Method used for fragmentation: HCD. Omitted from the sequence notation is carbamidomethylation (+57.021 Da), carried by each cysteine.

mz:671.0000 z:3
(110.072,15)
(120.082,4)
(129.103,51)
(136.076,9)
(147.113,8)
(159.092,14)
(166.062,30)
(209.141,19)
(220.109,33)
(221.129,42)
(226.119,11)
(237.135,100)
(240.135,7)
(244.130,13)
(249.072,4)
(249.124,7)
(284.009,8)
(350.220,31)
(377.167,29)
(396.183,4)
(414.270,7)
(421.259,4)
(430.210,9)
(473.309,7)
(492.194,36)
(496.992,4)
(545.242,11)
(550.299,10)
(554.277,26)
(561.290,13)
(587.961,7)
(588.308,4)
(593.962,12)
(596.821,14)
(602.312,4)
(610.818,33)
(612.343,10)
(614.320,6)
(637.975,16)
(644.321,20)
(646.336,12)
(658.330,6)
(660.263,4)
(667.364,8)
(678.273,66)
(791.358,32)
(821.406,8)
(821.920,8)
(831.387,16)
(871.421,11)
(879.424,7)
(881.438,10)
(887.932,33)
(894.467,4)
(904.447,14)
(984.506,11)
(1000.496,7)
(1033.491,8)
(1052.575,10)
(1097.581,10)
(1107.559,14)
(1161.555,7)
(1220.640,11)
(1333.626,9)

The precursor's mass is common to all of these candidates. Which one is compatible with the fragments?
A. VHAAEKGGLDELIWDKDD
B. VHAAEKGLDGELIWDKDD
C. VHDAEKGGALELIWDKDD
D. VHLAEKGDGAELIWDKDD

The answer is D.

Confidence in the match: almost certain, 99%
Peak annotations: 249.072 [y2], 377.167 [y3], 492.194 [y4], 678.273 [y5], 791.358 [y6], 396.183 [y6²⁺], 904.447 [y7], 1033.491 [y8], 1161.555 [y10], 831.387 [y15²⁺], 887.932 [y16²⁺], 637.975 [y17³⁺], 237.135 [b2], 350.220 [b3], 421.259 [b4], 550.299 [b5], 1107.559 [b11], 554.277 [b11²⁺], 1220.640 [b12], 610.818 [b12²⁺], 667.364 [b13²⁺], 660.263 [y5-H2O], 879.424 [y16-NH3²⁺], 602.312 [b12-NH3²⁺], 209.141 [a2], 244.130 [internal-DK], 430.210 [internal-WDK], 110.072 [imm. H], 159.092 [imm. W]